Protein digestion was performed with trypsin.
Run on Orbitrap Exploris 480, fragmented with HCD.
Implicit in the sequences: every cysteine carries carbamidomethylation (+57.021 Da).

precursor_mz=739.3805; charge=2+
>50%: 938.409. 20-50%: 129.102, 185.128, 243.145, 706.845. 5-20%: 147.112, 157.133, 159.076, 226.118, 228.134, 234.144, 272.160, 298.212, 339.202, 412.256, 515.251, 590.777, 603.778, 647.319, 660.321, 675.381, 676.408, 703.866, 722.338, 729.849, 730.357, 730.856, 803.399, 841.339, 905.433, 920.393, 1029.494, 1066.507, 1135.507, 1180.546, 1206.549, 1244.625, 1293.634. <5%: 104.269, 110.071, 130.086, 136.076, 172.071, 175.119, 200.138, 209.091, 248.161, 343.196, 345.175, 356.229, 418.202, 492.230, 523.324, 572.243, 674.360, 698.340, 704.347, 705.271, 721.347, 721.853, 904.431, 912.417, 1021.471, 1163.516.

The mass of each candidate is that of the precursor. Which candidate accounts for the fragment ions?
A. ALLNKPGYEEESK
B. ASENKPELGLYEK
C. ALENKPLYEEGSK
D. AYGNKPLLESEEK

ALLNKPGYEEESK, labeled A. Tally of matched b and y ions: 14 for A, 3 for B, 7 for C and 3 for D.

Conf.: very strong, 99%
Peak identities: y1-H2O = 129.10 | y1-NH3 = 130.09 | imm Y = 136.08 | y1 = 147.11 | a2 = 157.13 | b2 = 185.13 | int. LN-CO = 200.14 | int. LN = 228.13 | y2 = 234.14 | int. NK = 243.15 | b3 = 298.21 | b7-NH3^2 = 339.20 | y3-H2O = 345.18 | int. LNK = 356.23 | b4 = 412.26 | y4 = 492.23 | b5-NH3 = 523.32 | y10^2 = 590.78 | y11^2 = 647.32 | b7-H2O = 676.41 | y12^2 = 703.87 | int. PGYEEE = 705.27 | y8-H2O = 920.39 | y8 = 938.41 | y9 = 1066.51 | y10-NH3 = 1163.52 | y10 = 1180.55 | b11 = 1244.63 | y11 = 1293.63